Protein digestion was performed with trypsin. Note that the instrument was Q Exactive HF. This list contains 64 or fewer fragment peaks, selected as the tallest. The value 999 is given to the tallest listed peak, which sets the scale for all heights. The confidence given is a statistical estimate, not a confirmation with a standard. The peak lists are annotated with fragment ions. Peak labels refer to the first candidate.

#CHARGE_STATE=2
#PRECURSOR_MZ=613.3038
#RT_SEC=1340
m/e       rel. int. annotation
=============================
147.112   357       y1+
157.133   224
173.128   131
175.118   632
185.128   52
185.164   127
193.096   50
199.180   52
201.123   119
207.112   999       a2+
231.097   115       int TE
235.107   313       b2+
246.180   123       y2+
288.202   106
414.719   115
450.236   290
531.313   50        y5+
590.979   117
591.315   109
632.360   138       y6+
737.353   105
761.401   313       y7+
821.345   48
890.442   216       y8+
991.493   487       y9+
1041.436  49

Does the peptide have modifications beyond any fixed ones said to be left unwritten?
Negative.

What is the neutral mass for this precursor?
That works out to 1224.593 Da: (m/z − 1.00728) × 2.

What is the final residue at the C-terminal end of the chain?
It is lysine (K).

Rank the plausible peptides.
#1 AYTEETGVEVK (confident)

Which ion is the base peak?
Assignment for m/z 207.112: a2+, i.e. the first 2 residues (AY), charge 1+, minus CO.

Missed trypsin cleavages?
No, none.